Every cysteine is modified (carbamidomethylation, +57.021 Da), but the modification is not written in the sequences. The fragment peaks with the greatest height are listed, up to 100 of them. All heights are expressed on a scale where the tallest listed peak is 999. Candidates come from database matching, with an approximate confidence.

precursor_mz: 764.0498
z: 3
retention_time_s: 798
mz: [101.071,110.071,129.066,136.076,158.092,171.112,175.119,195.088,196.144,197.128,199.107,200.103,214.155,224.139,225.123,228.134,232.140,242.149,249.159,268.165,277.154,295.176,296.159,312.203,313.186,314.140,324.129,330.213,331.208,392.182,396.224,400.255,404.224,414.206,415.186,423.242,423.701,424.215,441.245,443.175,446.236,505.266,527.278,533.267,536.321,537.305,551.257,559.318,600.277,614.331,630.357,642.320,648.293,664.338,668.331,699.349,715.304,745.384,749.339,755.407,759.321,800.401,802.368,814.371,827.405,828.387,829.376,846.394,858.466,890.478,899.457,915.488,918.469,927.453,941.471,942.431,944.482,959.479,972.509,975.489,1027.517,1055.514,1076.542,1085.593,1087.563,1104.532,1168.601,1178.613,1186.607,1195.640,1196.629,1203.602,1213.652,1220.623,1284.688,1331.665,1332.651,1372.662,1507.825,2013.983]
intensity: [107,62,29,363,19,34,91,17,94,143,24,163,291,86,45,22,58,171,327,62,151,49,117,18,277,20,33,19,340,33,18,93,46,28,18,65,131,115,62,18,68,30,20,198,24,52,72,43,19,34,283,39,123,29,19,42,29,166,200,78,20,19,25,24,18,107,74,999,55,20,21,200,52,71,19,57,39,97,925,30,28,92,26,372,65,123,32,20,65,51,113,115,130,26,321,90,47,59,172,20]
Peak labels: {"y1": 175.119, "y3": 404.224, "y4": 533.267, "y5": 648.293, "y6": 749.339, "y7": 846.394, "y7++": 423.701, "y8": 959.479, "y10": 1186.607, "y12": 1372.662, "y17": 2013.983, "b2": 277.154, "b4": 505.266, "b5": 668.331, "b7": 918.469, "b8": 975.489, "b9": 1104.532, "b10": 1203.602, "b11": 1331.665, "y1-NH3": 158.092, "y7-H2O": 828.387, "y7-NH3++": 415.186, "y8-H2O": 941.471, "y10-H2O": 1168.601, "a2": 249.159, "a7": 890.478, "a9": 1076.542, "int HGE": 324.129, "int LDY": 392.182, "int PTDE": 443.175, "Imm-Q": 101.071, "Imm-H": 110.071, "Imm-Y": 136.076}
Best match: YLLDYLHGEVQIPTDEQTR, probability 99%
Modifications: none; Calculated mass: 2289.1277 Da; Mass error: -0.1 ppm; Bonds covered: 14 of 18; Precursor neutral mass: 2289.128 Da

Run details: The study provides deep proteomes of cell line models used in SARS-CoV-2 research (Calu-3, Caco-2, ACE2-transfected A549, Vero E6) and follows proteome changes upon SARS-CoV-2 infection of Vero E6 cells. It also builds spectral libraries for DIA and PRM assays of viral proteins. Sample details: material: cells. Protein cleavage by trypsin. The peptides were measured on Orbitrap Fusion Lumos.